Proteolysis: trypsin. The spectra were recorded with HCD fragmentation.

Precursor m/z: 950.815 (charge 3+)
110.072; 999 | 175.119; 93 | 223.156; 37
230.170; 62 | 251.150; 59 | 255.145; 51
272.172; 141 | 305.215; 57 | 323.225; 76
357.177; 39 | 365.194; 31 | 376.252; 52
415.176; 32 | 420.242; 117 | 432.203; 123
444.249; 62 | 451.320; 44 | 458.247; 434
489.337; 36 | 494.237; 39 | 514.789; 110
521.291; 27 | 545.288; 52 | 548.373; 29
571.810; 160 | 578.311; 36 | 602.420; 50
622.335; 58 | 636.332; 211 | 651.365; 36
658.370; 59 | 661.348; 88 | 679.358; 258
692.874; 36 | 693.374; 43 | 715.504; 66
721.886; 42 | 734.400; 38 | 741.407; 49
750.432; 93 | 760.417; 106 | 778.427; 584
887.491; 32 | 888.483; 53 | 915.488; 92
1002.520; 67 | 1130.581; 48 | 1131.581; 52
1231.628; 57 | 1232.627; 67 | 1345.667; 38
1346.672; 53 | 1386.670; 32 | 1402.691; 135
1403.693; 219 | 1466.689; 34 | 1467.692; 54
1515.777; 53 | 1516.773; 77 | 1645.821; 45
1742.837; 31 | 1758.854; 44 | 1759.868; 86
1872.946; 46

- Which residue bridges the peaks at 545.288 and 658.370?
  The difference is 113.082, which corresponds to leucine or isoleucine (L/I), residue mass 113.084.

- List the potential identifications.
  [TMTpro]-DTGTVHLNELGNTQNFM[Oxidation]LLC[Carbamidomethyl]PR, almost certain

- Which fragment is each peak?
  110.072 = Imm-H; 175.119 = y1; 223.156 = int. HL-CO; 251.150 = int. HL; 255.145 = y2-NH3; 272.172 = y2; 305.215 = cleaved tag; 357.177 = int. LNE; 365.194 = int. HLN; 415.176 = y3-NH3; 420.242 = b1; 432.203 = y3; 458.247 = b6++; 494.237 = int. HLNE; 514.789 = b7++; 521.291 = b2; 545.288 = y4; 571.810 = b8++; 578.311 = b3; 636.332 = b9++; 651.365 = a4; 658.370 = y5; 661.348 = b4-H2O; 679.358 = b4; 692.874 = b10++; 693.374 = b10++ M+1; 741.407 = y6-CH4SO; 750.432 = a5; 760.417 = b5-H2O; 778.427 = b5; 887.491 = a6; 888.483 = y7-CH4SO; 915.488 = b6; 1002.520 = y8-CH4SO; 1130.581 = y9-CH4SO; 1131.581 = y9-CH4SO M+1; 1231.628 = y10-CH4SO; 1232.627 = y10-CH4SO M+1; 1345.667 = y11-CH4SO; 1346.672 = y11-CH4SO M+1; 1402.691 = y12-CH4SO; 1403.693 = y12-CH4SO M+1; 1466.689 = y12; 1467.692 = y12 M+1; 1515.777 = y13-CH4SO; 1516.773 = y13-CH4SO M+1; 1758.854 = y15-CH4SO; 1759.868 = y15-CH4SO M+1

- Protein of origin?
  Pre-rRNA-processing protein TSR1 homolog (TSR1, Q2NL82, Homo sapiens), residues 107 to 128.

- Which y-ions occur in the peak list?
  y1, y2, y3, y4, y5 and y12.